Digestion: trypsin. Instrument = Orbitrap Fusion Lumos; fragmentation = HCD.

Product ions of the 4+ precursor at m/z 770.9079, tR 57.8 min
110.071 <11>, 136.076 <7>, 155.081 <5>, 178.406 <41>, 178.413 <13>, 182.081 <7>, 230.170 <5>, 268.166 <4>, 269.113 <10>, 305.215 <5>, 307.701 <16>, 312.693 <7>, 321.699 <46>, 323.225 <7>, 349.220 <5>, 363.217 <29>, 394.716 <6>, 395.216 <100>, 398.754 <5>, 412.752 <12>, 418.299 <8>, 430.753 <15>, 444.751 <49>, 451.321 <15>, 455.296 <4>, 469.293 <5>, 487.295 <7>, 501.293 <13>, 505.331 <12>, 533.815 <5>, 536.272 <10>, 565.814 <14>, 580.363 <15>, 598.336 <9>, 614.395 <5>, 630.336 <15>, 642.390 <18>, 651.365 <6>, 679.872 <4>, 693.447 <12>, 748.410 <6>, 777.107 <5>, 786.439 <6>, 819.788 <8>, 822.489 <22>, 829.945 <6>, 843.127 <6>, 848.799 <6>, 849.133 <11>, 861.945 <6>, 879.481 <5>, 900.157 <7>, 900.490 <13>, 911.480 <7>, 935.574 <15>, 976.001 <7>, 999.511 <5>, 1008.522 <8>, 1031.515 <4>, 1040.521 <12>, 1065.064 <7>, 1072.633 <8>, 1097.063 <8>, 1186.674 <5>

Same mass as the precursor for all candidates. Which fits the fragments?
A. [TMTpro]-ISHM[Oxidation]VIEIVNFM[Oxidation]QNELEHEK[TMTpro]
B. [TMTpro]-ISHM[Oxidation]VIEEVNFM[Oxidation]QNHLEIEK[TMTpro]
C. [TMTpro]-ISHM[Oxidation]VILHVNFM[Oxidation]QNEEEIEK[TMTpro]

Answer: B

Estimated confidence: firm, 99%
Labelled peaks: 110.071 Imm-H | 305.215 cleaved tag | 312.693 b3-H2O(2+) | 321.699 b3(2+) | 395.216 b4(2+) | 418.299 b1 | 444.751 b5(2+) | 451.321 y1 | 501.293 b6(2+) | 505.331 b2 | 565.814 b7(2+) | 580.363 y2 | 614.395 a3 | 630.336 b8(2+) | 642.390 b3 | 679.872 b9(2+) | 693.447 y3 | 822.489 y4 | 829.945 y11-CH4SO(2+) | 861.945 y11(2+) | 879.481 y12-CH4SO(2+) | 911.480 y12(2+) | 935.574 y5 | 976.001 y13(2+) | 1008.522 y14-CH4SO(2+) | 1031.515 y14-H2O(2+) | 1040.521 y14(2+) | 1065.064 y15-CH4SO(2+) | 1072.633 y6 | 1097.063 y15(2+) | 1186.674 y7